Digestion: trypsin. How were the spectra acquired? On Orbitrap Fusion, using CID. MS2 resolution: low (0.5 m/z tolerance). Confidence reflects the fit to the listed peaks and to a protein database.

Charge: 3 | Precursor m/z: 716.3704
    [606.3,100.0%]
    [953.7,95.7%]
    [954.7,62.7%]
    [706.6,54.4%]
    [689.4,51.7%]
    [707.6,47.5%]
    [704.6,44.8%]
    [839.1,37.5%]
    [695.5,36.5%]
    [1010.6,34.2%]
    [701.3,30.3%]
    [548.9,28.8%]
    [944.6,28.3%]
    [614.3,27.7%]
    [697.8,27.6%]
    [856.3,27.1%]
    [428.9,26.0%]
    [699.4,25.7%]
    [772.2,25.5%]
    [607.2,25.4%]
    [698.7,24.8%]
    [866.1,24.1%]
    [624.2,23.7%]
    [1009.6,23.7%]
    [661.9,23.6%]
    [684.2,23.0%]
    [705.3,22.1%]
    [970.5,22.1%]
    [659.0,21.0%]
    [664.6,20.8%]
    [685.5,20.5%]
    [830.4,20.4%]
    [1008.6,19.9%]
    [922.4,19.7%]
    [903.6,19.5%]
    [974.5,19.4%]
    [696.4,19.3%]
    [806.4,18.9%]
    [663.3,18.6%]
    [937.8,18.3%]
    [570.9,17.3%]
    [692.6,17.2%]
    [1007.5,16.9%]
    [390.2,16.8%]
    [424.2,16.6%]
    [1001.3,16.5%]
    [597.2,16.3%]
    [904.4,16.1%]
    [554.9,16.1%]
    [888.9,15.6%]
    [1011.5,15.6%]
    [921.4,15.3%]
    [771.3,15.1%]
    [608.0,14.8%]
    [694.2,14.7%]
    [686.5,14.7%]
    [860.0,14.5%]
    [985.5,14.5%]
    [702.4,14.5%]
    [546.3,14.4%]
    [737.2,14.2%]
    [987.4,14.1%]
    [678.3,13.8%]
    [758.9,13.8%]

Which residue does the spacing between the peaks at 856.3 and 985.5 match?
Subtraction gives 129.2, which matches the residue mass of glutamate (E) (129.0).

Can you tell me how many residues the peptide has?
Length: 19 residues.

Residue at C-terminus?
Arginine (R)

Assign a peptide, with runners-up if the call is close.
KLTQSYAEIQEHLSEGASR
Est. probability: 0.99
Other possibilities: -

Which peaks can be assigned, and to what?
[(390.2, "y(4)"), (606.3, "y(6)"), (856.3, "y(8)"), (985.5, "y(9)"), (678.3, "y(12)^2"), (839.1, "y(15)^2"), (953.7, "y(17)^2"), (921.4, "b(8)"), (771.3, "b(13)^2"), (607.2, "y(6) isotope")]

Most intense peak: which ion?
m/z 606.3 is assigned as y(6), that is, the last 6 residues (SEGASR), charge 1+.

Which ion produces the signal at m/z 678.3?
m/z: 678.3 | Ion: y(12)^2 | Description: the last 12 residues (EIQEHLSEGASR), charge 2+